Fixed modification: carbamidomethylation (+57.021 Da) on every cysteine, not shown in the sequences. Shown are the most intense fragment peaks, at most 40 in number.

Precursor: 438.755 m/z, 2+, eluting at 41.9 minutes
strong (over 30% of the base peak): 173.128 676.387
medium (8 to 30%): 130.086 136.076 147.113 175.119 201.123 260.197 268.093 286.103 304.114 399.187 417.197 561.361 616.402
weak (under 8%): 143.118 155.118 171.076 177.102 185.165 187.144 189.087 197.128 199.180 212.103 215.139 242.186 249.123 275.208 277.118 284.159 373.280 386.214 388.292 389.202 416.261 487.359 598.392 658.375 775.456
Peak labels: 147.113 -> y1 +K, 260.197 -> y2 +I, 373.280 -> y3 +L, 561.361 -> y5 +ST, 676.387 -> y6 +D, 775.456 -> y7 +V, 201.123 -> b2 +TV, 130.086 -> y1-NH3, 242.186 -> y2-H2O, 658.375 -> y6-H2O, 173.128 -> a2, 171.076 -> internal-ST-H2O, 187.144 -> internal-TL-CO, 189.087 -> internal-ST, 197.128 -> internal-TL-H2O, 215.139 -> internal-TL, 286.103 -> internal-DST-H2O, 304.114 -> internal-DST, 417.197 -> internal-DSTL
Top hit: TVDSTLIK (prob. 99%)
Chemical formula: C38H69N9O14 | Monoisotopic mass: 875.4964 Da | Matched intensity: 67% | Bond coverage: 6 of 7 | Stretches of unproven order: S4-T5

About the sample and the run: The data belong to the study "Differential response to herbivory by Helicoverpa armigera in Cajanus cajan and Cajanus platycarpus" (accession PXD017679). Sample origin: Cajanus cajan. Leaf protein extraction, FASP digestion with trypsin, C18 stage-tip cleanup, LC-MS/MS on Q Exactive HF. Recorded for this sample: material: leaf. The proteins had been digested by trypsin. Data acquired on Q Exactive HF.